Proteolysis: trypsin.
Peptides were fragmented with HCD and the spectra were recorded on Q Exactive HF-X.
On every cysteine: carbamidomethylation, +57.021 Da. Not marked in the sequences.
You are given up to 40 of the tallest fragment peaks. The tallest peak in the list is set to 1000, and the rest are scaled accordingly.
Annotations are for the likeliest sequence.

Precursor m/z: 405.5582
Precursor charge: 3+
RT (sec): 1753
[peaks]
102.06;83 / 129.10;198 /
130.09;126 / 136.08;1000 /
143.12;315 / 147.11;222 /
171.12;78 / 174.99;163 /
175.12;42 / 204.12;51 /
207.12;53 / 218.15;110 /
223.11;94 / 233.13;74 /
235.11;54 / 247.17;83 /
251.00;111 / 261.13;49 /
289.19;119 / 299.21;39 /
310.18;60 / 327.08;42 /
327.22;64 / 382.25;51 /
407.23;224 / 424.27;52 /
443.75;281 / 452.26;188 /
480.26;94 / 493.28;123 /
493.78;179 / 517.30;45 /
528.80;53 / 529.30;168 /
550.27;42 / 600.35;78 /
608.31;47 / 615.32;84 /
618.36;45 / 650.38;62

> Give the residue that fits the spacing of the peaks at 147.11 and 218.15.
The observed gap, 71.04, agrees with the residue mass of alanine (A), 71.04.

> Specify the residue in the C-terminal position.
K = lysine.

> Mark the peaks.
m/z 147.11: y1 +K
m/z 218.15: y2 +A
m/z 289.19: y3 +A
m/z 452.26: y4 +Y
m/z 615.32: y5 +Y
m/z 299.21: b3 +KAV
m/z 529.30: b5 +TE
m/z 600.35: b6 +A
m/z 129.10: y1-H2O
m/z 130.09: y1-NH3
m/z 382.25: b4-H2O
m/z 102.06: immonium E
m/z 136.08: immonium Y

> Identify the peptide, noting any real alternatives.
KAVTEAYYAAK [confident, 99%]

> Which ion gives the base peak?
The ion at m/z 136.08 is immonium Y, corresponding to the immonium ion of tyrosine.

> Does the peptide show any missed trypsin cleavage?
1, located after K1.

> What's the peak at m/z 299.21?
For m/z 299.21, the assignment is b3: the first 3 residues (KAV), charge 1+.